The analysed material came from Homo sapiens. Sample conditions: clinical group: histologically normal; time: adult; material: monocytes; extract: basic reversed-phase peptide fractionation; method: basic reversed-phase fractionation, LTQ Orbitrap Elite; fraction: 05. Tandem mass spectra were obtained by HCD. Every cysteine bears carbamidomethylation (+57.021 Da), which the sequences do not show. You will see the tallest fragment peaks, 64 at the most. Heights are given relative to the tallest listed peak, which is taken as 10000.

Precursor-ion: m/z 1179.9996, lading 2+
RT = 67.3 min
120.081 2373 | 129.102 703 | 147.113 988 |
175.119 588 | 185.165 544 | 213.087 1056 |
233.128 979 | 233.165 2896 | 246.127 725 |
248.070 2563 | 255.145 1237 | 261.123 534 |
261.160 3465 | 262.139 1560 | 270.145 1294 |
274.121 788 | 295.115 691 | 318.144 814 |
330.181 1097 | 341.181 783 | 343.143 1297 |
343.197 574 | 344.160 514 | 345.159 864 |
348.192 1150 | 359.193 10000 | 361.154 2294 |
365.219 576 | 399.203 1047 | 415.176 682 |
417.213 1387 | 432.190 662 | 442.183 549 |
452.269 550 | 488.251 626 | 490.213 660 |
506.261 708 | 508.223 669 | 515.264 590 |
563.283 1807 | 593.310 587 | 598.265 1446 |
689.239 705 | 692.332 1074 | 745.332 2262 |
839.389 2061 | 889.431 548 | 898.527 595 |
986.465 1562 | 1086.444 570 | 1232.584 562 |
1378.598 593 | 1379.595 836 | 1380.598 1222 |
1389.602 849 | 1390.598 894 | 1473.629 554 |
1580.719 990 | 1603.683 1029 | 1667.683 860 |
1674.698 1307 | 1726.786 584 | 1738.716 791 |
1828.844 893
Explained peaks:
y3	359.19
b2	261.16
a2	233.17
internal SC	248.07
immonium F	120.08
internal LSC	361.15
y7	839.39
y5	563.28
y8	986.47
y2	262.14
y14-CH4SO	1674.70
internal LSC-H2O	343.14
b3	348.19
b3-H2O	330.18
internal PD	213.09
b13-CH4SO	1603.68
y1	147.11
internal CIA	345.16
b13	1667.68
y14	1738.72
internal CI	274.12
y3-H2O	341.18
internal CI-CO	246.13
y4	506.26
y1-H2O	129.10
b4	508.22
internal SCIA	432.19
b4-H2O	490.21
y4-H2O	488.25
Best candidate: FLSCIAMM(+15.99)CNEFFEGFPDK
Reliability: low
Also possible: FLSCIAM(+15.99)MCNEFFEGFPDK - low
The doubt is over which residue is modified.
Precursor neutral mass: 2357.985 Da